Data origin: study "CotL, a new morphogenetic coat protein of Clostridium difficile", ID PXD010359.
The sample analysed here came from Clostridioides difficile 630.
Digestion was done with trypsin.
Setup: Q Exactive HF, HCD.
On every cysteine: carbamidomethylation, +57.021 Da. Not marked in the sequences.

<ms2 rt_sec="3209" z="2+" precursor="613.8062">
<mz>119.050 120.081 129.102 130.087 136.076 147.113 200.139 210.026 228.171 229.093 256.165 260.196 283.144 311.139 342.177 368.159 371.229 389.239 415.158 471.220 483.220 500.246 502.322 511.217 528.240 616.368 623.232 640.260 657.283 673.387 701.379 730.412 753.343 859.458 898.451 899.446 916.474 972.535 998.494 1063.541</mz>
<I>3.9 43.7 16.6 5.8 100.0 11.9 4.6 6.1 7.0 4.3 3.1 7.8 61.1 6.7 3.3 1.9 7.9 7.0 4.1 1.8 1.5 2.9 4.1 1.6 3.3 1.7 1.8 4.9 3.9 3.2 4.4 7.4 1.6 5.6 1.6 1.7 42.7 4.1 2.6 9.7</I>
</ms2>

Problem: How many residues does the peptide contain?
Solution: It contains 10 residues.

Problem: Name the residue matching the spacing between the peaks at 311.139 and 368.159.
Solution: The gap equals 57.020 and corresponds to glycine (G), which has a residue mass of 57.021.

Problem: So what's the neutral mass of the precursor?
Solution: The value is 1225.598 Da, the product of (m/z − 1.00728) and 2.

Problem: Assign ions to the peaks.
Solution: 147.113 is y(1) +K, 260.196 is y(2) +I, 389.239 is y(3) +E, 502.322 is y(4) +I, 616.368 is y(5) +N, 730.412 is y(6) +N, 859.458 is y(7) +E, 916.474 is y(8) +G, 1063.541 is y(9) +F, 311.139 is b(2) +YF, 368.159 is b(3) +G, 129.102 is y(1)-H2O, 130.087 is y(1)-NH3, 371.229 is y(3)-H2O, 898.451 is y(8)-H2O, 899.446 is y(8)-NH3, 283.144 is a(2), 229.093 is int NN, 342.177 is int NNI, 415.158 is int GENN, 471.220 is int ENNI, 120.081 is imm(F), 136.076 is imm(Y)

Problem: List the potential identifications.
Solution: YFGENNIEIK, high, 99%

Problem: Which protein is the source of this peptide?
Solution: 6-phospho-beta-glucosidase, bglA2 (bglA2, Q184T2), residues 285 to 294.

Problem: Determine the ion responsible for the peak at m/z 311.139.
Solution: At m/z 311.139: b(2), corresponding to the first 2 residues (YF), charge 1+.

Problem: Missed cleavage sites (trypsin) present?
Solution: None.

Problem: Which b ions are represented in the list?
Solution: b2 and b3.